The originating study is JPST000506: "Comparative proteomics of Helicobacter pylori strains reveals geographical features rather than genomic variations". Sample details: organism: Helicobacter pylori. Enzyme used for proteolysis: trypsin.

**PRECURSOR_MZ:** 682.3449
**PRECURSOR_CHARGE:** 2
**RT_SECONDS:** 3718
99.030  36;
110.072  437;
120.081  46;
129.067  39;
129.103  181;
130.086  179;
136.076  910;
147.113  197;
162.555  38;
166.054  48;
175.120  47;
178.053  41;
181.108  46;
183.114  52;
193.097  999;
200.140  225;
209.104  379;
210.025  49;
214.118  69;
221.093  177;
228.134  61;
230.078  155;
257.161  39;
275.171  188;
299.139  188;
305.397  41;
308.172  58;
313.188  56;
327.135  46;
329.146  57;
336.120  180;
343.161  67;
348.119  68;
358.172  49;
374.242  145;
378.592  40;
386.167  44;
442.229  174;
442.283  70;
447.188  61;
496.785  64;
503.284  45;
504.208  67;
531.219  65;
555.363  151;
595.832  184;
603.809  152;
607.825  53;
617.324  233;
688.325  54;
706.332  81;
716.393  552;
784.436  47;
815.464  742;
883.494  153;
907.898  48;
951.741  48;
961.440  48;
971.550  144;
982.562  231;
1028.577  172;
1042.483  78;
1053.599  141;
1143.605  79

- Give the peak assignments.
  a2+ 193.097; immonium Y 136.076; y7+ 815.464; y6+ 716.393; y5+ 617.324; int. VQ-CO 200.140; y1+ 147.113; y2+ 275.171; y1-H2O+ 129.103; b3+ 336.120; y1-NH3+ 130.086; b2+ 221.093; int. VVNE 442.229; y10+ 1028.577; int. DGG 230.078; y3+ 374.242; y9+ 971.550; y11+ 1143.605; int. VN 214.118; int. VNE 343.161; b6-H2O+ 531.219; int. VQ 228.134; int. DGGV 329.146; int. VVN 313.188; y4+ 503.284; y2-H2O+ 257.161

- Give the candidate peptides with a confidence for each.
  GYDGGVVVNEVQK, probability 99%

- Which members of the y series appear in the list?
  y1, y2, y3, y4, y5, y6, y7, y9, y10 and y11.